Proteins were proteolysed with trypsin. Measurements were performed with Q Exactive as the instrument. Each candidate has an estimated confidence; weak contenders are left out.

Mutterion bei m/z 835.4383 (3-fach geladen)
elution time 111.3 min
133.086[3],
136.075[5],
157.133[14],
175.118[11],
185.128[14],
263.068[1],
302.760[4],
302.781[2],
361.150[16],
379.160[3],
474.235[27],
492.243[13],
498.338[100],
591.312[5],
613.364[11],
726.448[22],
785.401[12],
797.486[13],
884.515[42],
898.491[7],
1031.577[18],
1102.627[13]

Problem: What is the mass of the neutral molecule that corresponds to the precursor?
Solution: That works out to 2503.293 Da: (m/z − 1.00728) × 3.

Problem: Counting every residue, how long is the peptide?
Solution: Peptide length = 23 residues.

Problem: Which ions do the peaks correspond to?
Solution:
* 175.118 = y1
* 498.338 = y4
* 613.364 = y5
* 726.448 = y6
* 797.486 = y7
* 884.515 = y8
* 1031.577 = y9
* 1102.627 = y10
* 185.128 = b2
* 785.401 = b8
* 898.491 = b9
* 157.133 = a2
* 263.068 = int M(ox)D

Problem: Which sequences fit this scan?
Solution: ALAAETDILLM(ox)DEAFSALDPLIR
Conf.: almost certain, 99%

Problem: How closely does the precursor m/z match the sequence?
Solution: Against the calculated m/z of 835.4366, the error is +2.0 ppm.

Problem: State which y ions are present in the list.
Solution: y1, y4, y5, y6, y7, y8, y9 and y10.

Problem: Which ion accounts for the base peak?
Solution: m/z 498.338 is labelled y4, which refers to the last 4 residues (PLIR), charge 1+.

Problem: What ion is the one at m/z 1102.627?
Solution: The signal at m/z 1102.627 is annotated y10: the last 10 residues (AFSALDPLIR), charge 1+.